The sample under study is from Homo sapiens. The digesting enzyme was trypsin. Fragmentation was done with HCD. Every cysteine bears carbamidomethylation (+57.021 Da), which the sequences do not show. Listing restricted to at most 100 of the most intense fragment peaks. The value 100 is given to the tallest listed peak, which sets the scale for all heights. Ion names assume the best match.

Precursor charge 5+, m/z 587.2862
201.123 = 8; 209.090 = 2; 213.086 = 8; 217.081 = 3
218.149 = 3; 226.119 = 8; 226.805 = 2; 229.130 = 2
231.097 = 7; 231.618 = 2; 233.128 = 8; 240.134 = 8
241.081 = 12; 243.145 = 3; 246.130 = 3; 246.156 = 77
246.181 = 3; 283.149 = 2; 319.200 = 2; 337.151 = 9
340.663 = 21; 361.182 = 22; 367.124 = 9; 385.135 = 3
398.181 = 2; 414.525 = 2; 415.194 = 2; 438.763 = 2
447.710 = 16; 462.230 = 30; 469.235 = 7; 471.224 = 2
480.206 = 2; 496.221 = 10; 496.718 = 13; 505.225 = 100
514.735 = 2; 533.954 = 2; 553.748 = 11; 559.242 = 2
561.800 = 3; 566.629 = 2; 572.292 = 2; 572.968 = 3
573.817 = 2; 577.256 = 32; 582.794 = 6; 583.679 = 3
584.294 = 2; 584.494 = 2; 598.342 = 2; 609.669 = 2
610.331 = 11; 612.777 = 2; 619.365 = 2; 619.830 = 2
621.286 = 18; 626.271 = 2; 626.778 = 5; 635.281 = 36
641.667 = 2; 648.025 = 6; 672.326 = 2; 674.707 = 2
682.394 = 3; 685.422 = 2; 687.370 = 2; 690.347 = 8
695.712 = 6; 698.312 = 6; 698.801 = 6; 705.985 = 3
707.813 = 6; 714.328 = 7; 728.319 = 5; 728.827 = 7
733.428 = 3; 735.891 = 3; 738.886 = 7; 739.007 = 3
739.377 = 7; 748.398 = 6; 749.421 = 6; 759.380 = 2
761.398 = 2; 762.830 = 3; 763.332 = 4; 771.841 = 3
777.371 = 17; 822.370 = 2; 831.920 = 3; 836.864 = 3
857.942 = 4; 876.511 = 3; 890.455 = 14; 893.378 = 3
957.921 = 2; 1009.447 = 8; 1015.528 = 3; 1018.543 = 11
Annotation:
ion	m/z
y2	246.156
y3	361.182
y4	462.230
y4 2+	231.618
y5	577.256
y6	690.347
y7	777.371
y8	890.455
y9	1018.543
y13 2+	738.886
y14 2+	831.920
b7 2+	447.710
b8	1009.447
b8 2+	505.225
b8 3+	337.151
b9 2+	553.748
b10 2+	635.281
b11 2+	728.319
b12 2+	771.841
b14 2+	893.378
y2-NH3	229.130
y5-H2O	559.242
y6-H2O	672.326
b8-H2O 2+	496.221
b8-NH3 2+	496.718
b10-H2O 2+	626.271
b10-NH3 2+	626.778
b12-H2O 2+	762.830
b12-NH3 2+	763.332
parent-NH3 5+	583.679
int(LS)	201.123
int(DP)	213.086
int(SE)	217.081
int(NK)	243.145
b11 2+ isotope	728.827
Ranked matches:
#1 DVDHRRDDPYWSENKKLSLDTDAR with an M+1 precursor, probability 90%
Modifications: none; Bond coverage: 15 of 23; Source protein: SAFB-like transcription modulator (SLTM, Q9NWH9); Protein's organism: Homo sapiens